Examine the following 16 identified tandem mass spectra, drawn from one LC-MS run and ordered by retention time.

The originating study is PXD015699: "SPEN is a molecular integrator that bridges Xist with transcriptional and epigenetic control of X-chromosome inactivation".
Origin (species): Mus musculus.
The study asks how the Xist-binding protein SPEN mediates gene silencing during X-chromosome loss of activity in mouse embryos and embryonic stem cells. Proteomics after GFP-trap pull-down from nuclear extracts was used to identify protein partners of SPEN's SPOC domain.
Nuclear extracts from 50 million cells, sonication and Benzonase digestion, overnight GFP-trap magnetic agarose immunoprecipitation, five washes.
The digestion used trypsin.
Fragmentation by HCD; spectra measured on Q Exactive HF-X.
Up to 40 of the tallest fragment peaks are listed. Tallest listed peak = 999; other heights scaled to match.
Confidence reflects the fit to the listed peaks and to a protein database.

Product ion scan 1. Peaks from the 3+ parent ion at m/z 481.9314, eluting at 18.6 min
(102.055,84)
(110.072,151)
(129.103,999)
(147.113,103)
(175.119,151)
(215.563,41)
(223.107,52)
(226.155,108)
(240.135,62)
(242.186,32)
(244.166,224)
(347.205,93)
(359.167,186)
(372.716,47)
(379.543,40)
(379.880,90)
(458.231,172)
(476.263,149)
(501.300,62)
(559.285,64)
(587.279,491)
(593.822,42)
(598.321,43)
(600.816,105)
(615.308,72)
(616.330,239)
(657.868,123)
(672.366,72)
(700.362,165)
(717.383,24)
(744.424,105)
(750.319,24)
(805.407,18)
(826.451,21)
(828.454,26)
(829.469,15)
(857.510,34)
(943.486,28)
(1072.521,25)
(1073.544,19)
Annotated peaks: 147.11 y1, 244.17 y2, 501.30 y4, 616.33 y5, 744.42 y6, 372.72 y6²⁺, 857.51 y7, 359.17 b3, 458.23 b4, 587.28 b5, 700.36 b6, 828.45 b7, 943.49 b8, 1072.52 b9, 600.82 b10²⁺, 129.10 y1-H2O, 226.16 y2-H2O, 598.32 y5-H2O, 559.29 a5, 672.37 a6, 242.19 internal-LK, 102.06 imm. E
Proposed sequence: RSDVELKDEKPK - secure
PTMs: none
Chemical formula: C61H106N18O22
Bonds covered: 9 of 11

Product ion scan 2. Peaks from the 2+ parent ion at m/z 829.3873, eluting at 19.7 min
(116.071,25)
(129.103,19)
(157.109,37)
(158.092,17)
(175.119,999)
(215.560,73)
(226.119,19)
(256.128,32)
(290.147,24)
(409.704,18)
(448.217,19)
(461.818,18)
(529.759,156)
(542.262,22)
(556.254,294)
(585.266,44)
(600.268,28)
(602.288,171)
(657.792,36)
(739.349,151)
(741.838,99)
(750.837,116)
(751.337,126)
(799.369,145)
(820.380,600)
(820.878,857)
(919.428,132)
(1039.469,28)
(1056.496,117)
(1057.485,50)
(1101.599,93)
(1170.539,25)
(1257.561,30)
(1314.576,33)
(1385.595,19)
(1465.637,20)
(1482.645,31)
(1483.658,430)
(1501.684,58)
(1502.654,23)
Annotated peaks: 175.12 y1, 290.15 y2, 448.22 y4, 602.29 y6, 739.35 y7, 529.76 y9²⁺, 256.13 b3, 600.27 b7, 919.43 b9, 1056.50 b10, 1483.66 b15, 157.11 y1-H2O, 158.09 y1-NH3, 585.27 y6-NH3, 1170.54 y10-NH3, 1257.56 y11-NH3, 1314.58 y12-NH3, 657.79 y12-NH3²⁺, 1385.60 y13-NH3, 741.84 y14-NH3²⁺, 1039.47 b10-NH3, 1465.64 b15-H2O, 820.38 p-H2O²⁺, 820.88 p-NH3²⁺, 226.12 internal-GPA
Proposed sequence: TGPAGSEYRHPGASDR - probable
PTMs: none
Chemical formula: C68H104N24O25
Bonds covered: 7 of 15

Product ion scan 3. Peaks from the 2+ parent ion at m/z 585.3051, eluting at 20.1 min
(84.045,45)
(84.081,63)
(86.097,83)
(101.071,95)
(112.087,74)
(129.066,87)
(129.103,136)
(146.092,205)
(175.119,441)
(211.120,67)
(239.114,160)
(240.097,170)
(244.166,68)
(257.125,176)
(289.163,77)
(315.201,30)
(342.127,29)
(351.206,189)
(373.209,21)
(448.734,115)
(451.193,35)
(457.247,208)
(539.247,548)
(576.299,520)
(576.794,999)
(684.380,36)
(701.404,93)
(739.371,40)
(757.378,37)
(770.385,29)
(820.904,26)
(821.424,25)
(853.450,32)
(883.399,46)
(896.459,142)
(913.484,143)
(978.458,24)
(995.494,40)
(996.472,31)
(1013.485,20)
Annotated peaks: 175.12 y1, 701.40 y5, 351.21 y5²⁺, 913.48 y7, 457.25 y7²⁺, 257.13 b2, 995.49 b8, 684.38 y5-NH3, 896.46 y7-NH3, 448.73 y7-NH3²⁺, 239.11 b2-H2O, 240.10 b2-NH3, 451.19 b4-H2O, 978.46 b8-NH3, 101.07 a1, 576.30 p-H2O²⁺, 576.79 p-NH3²⁺, 342.13 internal-PDE, 739.37 internal-PDEQLR, 84.05 imm. E-H2O, 86.10 imm. L/I, 112.09 imm. R-NH3
Proposed sequence: QQPDEQLRR - probable
PTMs: none
Chemical formula: C47H80N18O17
Bonds covered: 3 of 8

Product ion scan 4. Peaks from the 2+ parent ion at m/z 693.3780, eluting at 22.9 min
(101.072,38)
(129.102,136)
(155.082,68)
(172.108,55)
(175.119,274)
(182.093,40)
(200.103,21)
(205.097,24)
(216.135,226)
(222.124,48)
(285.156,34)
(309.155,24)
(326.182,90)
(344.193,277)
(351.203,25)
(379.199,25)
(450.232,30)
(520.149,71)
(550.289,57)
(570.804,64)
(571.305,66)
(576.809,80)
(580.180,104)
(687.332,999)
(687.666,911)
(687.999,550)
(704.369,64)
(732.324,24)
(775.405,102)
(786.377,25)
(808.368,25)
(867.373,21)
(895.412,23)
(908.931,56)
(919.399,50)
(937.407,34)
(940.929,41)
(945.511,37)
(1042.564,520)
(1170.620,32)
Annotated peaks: 175.12 y1, 704.37 y6, 775.41 y7, 945.51 y9, 1042.56 y10, 1170.62 y11, 216.14 b2, 344.19 b3, 379.20 y7-H2O²⁺, 576.81 y11-H2O²⁺, 326.18 b3-H2O, 155.08 internal-PG, 101.07 imm. Q
Proposed sequence: SKQPGIAVSQQSR - secure
PTMs: none
Chemical formula: C57H100N20O20
Bonds covered: 6 of 12

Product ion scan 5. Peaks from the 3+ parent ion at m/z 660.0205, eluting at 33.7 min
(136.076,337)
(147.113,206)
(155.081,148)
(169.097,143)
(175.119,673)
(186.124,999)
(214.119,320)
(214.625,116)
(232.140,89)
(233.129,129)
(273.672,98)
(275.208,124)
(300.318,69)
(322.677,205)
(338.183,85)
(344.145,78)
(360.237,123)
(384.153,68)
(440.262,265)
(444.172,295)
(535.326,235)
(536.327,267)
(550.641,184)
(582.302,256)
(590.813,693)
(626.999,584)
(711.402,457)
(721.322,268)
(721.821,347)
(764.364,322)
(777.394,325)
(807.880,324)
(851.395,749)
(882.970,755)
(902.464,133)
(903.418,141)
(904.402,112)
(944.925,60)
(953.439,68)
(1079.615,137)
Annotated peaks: 175.12 y1, 322.68 y5²⁺, 590.81 y10²⁺, 711.40 y12²⁺, 550.64 y14³⁺, 882.97 y15²⁺, 214.12 b2, 444.17 b4, 902.46 b16²⁺, 582.30 y10-NH3²⁺, 186.12 a2, 155.08 internal-PG, 344.15 internal-DDI
Proposed sequence: NVDDILKPPGRESRPER - probable
PTMs: none
Chemical formula: C83H140N28O28
Bonds covered: 7 of 16

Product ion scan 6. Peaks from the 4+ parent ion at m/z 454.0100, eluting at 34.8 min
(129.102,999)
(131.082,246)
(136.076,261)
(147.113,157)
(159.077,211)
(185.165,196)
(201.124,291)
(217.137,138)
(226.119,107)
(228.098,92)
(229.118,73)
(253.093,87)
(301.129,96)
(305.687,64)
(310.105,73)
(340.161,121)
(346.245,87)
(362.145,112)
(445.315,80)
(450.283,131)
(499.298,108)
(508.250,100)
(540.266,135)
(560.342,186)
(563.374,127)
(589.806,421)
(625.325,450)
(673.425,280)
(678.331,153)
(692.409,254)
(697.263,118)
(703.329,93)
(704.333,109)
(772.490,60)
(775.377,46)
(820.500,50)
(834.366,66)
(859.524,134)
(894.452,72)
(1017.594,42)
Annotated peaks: 147.11 y1, 346.25 y3, 445.32 y4, 560.34 y5, 673.43 y6, 772.49 y7, 859.52 y8, 1017.59 y10, 129.10 y1-H2O, 201.12 y2-NH3, 508.25 b5-NH3, 340.16 internal-PQN
Proposed sequence: GKPQNLSASASVLDVKAK - probable
PTMs: none
Chemical formula: C78H137N23O26
Bonds covered: 8 of 17

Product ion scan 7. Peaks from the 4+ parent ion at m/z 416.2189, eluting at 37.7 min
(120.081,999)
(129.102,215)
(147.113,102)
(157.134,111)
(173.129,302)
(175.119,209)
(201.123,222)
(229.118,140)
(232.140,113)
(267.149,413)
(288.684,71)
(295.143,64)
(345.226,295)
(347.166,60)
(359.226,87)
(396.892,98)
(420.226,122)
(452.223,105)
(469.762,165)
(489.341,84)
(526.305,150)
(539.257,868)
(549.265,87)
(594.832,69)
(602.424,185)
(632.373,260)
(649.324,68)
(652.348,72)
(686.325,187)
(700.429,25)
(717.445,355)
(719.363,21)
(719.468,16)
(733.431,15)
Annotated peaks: 175.12 y1, 420.23 y6²⁺, 469.76 y7²⁺, 526.31 y8²⁺, 594.83 y9²⁺, 396.89 y9³⁺, 652.35 y10²⁺
Proposed sequence: NMIDHIVLHREER - probable
PTMs: none
Chemical formula: C70H116N24O21S
Bonds covered: 6 of 12

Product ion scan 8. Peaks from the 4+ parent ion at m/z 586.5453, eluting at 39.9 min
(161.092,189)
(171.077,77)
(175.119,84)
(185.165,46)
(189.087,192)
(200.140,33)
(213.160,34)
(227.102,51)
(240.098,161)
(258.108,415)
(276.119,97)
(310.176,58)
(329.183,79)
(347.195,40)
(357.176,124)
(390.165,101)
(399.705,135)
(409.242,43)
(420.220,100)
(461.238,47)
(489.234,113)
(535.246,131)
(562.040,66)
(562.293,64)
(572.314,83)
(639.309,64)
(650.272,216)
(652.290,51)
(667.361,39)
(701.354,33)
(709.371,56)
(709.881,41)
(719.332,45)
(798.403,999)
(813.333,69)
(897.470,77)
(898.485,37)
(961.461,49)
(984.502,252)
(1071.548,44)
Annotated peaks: 175.12 y1, 420.22 y4, 535.25 y5, 650.27 y6, 813.33 y7, 189.09 b2, 639.31 b6, 709.37 b14²⁺, 171.08 b2-H2O, 161.09 a2, 329.18 internal-QLS
Proposed sequence: STLHEAPKAQLSPGLYDDSSAR - probable
PTMs: none
Chemical formula: C100H159N29O36
Bonds covered: 8 of 21

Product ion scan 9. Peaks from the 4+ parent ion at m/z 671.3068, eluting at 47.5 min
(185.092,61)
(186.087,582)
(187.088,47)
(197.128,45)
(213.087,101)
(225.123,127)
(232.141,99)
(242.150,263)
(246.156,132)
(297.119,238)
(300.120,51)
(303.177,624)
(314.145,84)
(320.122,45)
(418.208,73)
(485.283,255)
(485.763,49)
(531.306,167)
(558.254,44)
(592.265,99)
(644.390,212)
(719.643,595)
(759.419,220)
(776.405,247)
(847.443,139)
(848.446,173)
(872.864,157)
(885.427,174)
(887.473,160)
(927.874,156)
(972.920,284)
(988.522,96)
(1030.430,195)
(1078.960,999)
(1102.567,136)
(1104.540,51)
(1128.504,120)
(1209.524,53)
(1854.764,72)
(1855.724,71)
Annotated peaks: 303.18 y2, 418.21 y3, 872.86 y13²⁺, 972.92 y15²⁺, 1030.43 y16²⁺, 1078.96 y17²⁺, 719.64 y17³⁺, 1128.50 y18²⁺, 242.15 b2, 225.12 b2-NH3, 185.09 internal-PD-CO, 186.09 internal-QG, 197.13 internal-VP, 213.09 internal-PD, 300.12 internal-PDS, 314.15 internal-QGQ, 187.09 internal-QG+i
Proposed sequence: IQGQVPDSLTDDREEEEHWDQR - probable
PTMs: none
Chemical formula: C111H168N34O44
Bonds covered: 8 of 21

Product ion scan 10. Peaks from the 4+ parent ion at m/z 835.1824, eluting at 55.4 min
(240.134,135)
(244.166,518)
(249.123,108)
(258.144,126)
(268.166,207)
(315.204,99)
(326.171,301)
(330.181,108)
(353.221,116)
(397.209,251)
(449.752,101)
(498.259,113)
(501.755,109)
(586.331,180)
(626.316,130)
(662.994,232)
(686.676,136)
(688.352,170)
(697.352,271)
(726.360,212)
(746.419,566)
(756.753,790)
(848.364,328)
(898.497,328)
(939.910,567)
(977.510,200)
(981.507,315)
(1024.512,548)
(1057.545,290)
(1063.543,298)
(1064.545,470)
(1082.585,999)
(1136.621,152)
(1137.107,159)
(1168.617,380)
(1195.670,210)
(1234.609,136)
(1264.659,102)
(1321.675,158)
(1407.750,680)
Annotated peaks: 244.17 y2, 315.20 y3, 898.50 y9, 449.75 y9²⁺, 1082.59 y11, 1195.67 y12, 1407.75 y14, 1168.62 y23²⁺, 268.17 b3, 397.21 b4, 498.26 b5, 697.35 b7, 501.76 b10²⁺, 1064.55 b32³⁺, 1136.62 y23-CH4SO²⁺, 240.13 internal-AAP, 326.17 internal-PVE, 626.32 internal-PVETAQ
Proposed sequence: APVETAQPAHPSPVSVSM[+15.9949]KPDLPSPLSSQAAPK - probable
PTMs: oxidation on M18
Chemical formula: C146H237N39O48S
Bonds covered: 12 of 32

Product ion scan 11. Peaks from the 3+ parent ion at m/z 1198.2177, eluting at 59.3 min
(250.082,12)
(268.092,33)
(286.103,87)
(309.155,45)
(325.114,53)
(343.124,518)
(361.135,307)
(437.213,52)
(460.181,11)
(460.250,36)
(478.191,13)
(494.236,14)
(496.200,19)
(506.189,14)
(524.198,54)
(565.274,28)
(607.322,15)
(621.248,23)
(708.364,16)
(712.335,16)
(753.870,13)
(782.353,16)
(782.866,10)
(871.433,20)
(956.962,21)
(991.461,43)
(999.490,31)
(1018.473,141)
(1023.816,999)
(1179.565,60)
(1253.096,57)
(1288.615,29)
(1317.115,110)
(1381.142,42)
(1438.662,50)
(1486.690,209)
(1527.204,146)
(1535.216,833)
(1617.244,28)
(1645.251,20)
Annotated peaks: 460.25 y4, 607.32 y5, 708.36 y6, 871.43 y7, 999.49 y8, 753.87 y13²⁺, 956.96 y16²⁺, 1179.57 y20²⁺, 1253.10 y21²⁺, 1288.62 y22²⁺, 1317.12 y23²⁺, 1381.14 y24²⁺, 1486.69 y26²⁺, 1535.22 y27²⁺, 1645.25 y29²⁺, 361.14 b4, 524.20 b5, 621.25 b6, 286.10 b3-H2O, 343.12 b4-H2O, 506.19 b5-H2O, 496.20 a5, 309.16 internal-PPN, 437.21 internal-PPNQ, 494.24 internal-PPNQG, 565.27 internal-PPNQGA
Proposed sequence: [+42.0106]-SSSGYPPNQGAFSTEQSRYPSHSVQYTFPSTR - secure
PTMs: acetylation on the N-terminus
Chemical formula: C157H226N44O54
Bonds covered: 16 of 31

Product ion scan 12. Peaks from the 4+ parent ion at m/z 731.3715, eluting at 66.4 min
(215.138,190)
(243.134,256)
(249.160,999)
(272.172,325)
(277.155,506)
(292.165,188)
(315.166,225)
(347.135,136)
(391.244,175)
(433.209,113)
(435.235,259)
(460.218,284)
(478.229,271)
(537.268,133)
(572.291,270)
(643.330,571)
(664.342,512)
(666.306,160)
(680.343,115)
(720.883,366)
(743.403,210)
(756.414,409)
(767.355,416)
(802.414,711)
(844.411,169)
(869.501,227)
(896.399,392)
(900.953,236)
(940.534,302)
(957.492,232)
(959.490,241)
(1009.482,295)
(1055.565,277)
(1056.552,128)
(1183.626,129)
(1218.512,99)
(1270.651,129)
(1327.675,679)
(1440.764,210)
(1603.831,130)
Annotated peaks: 537.27 y4, 666.31 y5, 767.36 y6, 896.40 y7, 1009.48 y8, 292.17 b2, 844.41 b15²⁺, 900.95 b16²⁺, 957.49 b17²⁺, 277.16 y2-NH3
Proposed sequence: YKVPQTEEPTAKEADLILETEENFK - probable
PTMs: none
Chemical formula: C130H204N30O46
Bonds covered: 8 of 24
Further peaks fit a co-eluting peptide: IYNSIYIGSQDALIAHYPR, charge 3, m/z 732.05; its peaks: 272.17 y2, 435.24 y3, 478.23 b4, 572.29 y4, 643.33 y5, 756.41 y6, 869.50 y7, 940.53 y8, 1055.57 y9, 1183.63 y10, 1270.65 y11, 1327.68 y12, 1440.76 y13

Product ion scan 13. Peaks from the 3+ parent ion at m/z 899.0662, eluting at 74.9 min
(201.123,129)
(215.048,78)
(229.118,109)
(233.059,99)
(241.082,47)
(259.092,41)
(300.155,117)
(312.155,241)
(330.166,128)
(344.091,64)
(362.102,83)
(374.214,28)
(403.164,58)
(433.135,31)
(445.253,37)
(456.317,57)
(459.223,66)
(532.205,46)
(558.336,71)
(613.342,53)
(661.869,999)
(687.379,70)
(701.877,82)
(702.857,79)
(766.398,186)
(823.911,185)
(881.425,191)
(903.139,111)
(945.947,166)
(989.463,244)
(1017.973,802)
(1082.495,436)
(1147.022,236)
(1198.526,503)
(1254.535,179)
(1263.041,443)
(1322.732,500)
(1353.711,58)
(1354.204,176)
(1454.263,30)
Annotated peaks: 374.21 y3, 445.25 y4, 558.34 y5, 687.38 y6, 701.88 y12²⁺, 766.40 y13²⁺, 823.91 y14²⁺, 881.43 y15²⁺, 945.95 y16²⁺, 989.46 y17²⁺, 1017.97 y18²⁺, 1082.50 y19²⁺, 1147.02 y20²⁺, 1198.53 y21²⁺, 1263.04 y22²⁺, 300.16 b3, 403.16 b4, 532.21 b5, 1254.54 y22-NH3²⁺, 201.12 internal-SL, 215.05 internal-EC-H2O, 229.12 internal-VE, 233.06 internal-EC, 241.08 internal-EE-H2O, 259.09 internal-EE, 312.16 internal-ESL-H2O, 330.17 internal-ESL, 344.09 internal-ECE-H2O, 362.10 internal-ECE
Proposed sequence: AVECEEGSEDDESLREMVELAAQR - secure
PTMs: none
Chemical formula: C107H175N31O46S2
Bonds covered: 15 of 23

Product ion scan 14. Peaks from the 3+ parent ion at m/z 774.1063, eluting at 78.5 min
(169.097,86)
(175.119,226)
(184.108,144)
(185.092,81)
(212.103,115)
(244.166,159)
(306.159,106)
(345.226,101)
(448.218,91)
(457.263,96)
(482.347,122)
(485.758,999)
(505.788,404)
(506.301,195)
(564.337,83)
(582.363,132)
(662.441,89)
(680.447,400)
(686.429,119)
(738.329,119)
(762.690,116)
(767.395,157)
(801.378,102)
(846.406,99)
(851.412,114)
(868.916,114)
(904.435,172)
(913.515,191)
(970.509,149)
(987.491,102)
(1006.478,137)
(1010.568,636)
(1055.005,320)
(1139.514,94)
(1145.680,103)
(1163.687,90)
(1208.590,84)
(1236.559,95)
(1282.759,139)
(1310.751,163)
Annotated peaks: 244.17 y2, 582.36 y5, 913.52 y8, 457.26 y8²⁺, 1010.57 y9, 505.79 y9²⁺, 482.35 b4, 680.45 b6, 1163.69 b11, 1310.75 b12, 662.44 b6-H2O, 1145.68 b11-H2O, 1282.76 a12
Proposed sequence: RVLLPTPPSTTFPPSFPLQPK - probable
PTMs: none
Chemical formula: C111H174N26O28
Bonds covered: 7 of 20

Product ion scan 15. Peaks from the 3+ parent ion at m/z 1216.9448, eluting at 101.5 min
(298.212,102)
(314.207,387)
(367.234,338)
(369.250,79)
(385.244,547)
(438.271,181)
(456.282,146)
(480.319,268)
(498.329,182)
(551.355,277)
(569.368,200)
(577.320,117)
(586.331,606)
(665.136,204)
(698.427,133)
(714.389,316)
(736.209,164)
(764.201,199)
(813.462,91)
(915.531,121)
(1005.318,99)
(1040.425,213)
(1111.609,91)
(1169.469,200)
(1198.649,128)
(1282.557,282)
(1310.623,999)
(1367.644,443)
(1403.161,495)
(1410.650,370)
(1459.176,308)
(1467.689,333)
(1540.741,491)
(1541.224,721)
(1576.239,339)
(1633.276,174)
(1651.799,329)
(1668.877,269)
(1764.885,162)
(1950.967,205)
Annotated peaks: 1040.43 y8, 1169.47 y9, 1282.56 y10, 1410.65 y11, 1651.80 y14, 1764.89 y15, 1950.97 y16, 1310.62 y22²⁺, 1367.64 y23²⁺, 1403.16 y24²⁺, 1540.74 y26²⁺, 1576.24 y27²⁺, 314.21 b3, 385.24 b4, 498.33 b5, 569.37 b6, 915.53 b9, 367.23 b4-H2O, 480.32 b5-H2O, 551.36 b6-H2O, 698.43 b7-H2O, 298.21 internal-ILA, 369.25 internal-LALA
Proposed sequence: SILALAFQANPNSEEIWLAAVKLESENNEYER - probable
PTMs: none
Chemical formula: C162H250N42O54
Bonds covered: 14 of 31

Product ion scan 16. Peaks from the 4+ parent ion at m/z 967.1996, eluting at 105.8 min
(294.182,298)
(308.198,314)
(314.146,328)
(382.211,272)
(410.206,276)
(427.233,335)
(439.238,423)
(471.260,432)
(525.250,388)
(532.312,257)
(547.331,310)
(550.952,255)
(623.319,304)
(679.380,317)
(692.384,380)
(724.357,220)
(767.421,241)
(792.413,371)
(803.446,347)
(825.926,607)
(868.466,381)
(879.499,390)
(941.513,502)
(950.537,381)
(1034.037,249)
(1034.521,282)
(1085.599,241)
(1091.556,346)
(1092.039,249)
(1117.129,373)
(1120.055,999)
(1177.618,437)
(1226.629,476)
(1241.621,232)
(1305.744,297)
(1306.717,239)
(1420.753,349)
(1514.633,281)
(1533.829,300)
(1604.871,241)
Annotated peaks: 532.31 y4, 679.38 y5, 879.50 y7, 950.54 y8, 1420.75 y12, 1533.83 y13, 767.42 y13²⁺, 1604.87 y14, 868.47 y15²⁺, 1120.06 y20²⁺, 314.15 b4, 427.23 b5, 1514.63 b15, 410.21 b5-NH3, 623.32 b8-NH3
Proposed sequence: AGNALGGVDNEEEEELGDEAMMALDQNLASLFKEQK - probable
PTMs: none
Chemical formula: C161H257N43O63S2
Bonds covered: 12 of 35